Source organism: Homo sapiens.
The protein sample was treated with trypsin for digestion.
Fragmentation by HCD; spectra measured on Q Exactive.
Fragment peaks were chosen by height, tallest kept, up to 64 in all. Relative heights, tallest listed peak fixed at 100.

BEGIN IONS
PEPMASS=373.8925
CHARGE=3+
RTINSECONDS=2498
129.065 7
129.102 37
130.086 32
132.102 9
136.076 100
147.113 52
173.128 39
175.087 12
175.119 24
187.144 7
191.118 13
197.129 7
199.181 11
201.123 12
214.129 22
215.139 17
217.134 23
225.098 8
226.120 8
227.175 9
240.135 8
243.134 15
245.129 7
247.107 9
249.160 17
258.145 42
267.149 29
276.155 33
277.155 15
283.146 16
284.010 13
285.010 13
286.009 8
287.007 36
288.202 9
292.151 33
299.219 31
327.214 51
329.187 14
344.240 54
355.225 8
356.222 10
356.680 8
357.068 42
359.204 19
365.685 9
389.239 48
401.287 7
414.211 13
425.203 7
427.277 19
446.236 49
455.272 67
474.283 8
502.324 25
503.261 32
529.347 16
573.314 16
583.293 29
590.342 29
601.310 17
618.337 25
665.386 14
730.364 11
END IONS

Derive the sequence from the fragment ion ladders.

Precursor neutral mass is 1118.656 Da (m/z 373.8925, charge state 3+).

From the C-terminus, the y series, with water plus one proton (19.018) as its origin:
y1 147.113: +128.095 = K
y2 276.155: +129.042 = E
y3 389.239: +113.084 = L/I
y4 502.324: +113.085 = L/I
y5 665.386: +163.062 = Y
MH+ exceeds the last y ion by 454.28, corresponding to a stretch of undetermined residues

The b series is read from the N-terminus and starts from a proton (1.007):
b2 214.129: +213.122 = a gap that may be G + R, or N + V (this step gives no order)
b3 327.214: +113.085 = L/I
b4 455.272: +128.058 = Q
b5 618.337: +163.065 = Y

Together the steps give [213.122]LQYLLEK, with each open stretch written as its mass. Leu and Ile weigh the same, so both are written L.

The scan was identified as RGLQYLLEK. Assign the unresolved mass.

The gap of 213.122 is RG, calculated 213.123.
Total: 1118.645 Da calculated, 1118.656 Da from the precursor.

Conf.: 99%
Fragment ions: 147.113: y1; 276.155: y2; 389.239: y3; 502.324: y4; 665.386: y5; 214.129: b2; 327.214: b3; 455.272: b4; 618.337: b5; 129.102: y1-H2O; 130.086: y1-NH3; 258.145: y2-H2O; 601.310: b5-NH3; 299.219: a3; 427.277: a4; 590.342: a5; 136.076: imm(Y)